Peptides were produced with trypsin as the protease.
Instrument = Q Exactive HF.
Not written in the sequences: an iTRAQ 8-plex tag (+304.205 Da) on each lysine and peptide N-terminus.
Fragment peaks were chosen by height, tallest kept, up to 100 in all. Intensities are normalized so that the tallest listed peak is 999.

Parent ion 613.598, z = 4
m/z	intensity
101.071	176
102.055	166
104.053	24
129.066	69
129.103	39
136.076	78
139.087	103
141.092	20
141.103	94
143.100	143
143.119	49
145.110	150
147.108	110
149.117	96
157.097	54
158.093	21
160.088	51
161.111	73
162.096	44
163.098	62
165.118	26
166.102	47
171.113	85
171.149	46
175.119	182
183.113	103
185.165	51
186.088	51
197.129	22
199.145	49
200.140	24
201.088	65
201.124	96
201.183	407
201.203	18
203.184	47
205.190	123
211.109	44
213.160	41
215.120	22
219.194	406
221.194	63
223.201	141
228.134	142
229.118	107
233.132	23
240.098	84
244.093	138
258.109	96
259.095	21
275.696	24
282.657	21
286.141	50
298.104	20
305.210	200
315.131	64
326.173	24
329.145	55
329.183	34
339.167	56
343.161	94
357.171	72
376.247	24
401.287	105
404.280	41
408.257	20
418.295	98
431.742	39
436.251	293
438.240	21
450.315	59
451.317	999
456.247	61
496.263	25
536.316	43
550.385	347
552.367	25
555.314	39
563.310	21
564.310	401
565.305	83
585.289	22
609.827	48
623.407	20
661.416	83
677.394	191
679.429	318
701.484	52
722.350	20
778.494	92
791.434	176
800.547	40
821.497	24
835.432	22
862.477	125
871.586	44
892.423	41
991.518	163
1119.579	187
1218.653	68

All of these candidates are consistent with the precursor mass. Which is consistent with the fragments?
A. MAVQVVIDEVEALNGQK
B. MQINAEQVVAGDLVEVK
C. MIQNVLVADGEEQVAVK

The peptide is MQINAEQVVAGDLVEVK (B).

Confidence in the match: 99%
Fragment assignments: {"101.071": "immonium Q", "102.055": "immonium E", "104.053": "immonium M", "228.134": "internal VAG", "244.093": "internal AGD", "275.696": "y2^2", "286.141": "internal GDL", "305.210": "whole tag", "315.131": "internal NAE", "329.145": "internal AEQ", "343.161": "internal VAGD", "408.257": "a1", "436.251": "b1", "451.317": "y1", "456.247": "internal EQVV", "536.316": "a2", "550.385": "y2", "564.310": "b2", "661.416": "y3-H2O", "677.394": "b3", "679.429": "y3", "778.494": "y4", "791.434": "b4", "862.477": "b5", "991.518": "b6", "1119.579": "b7", "1218.653": "b8"}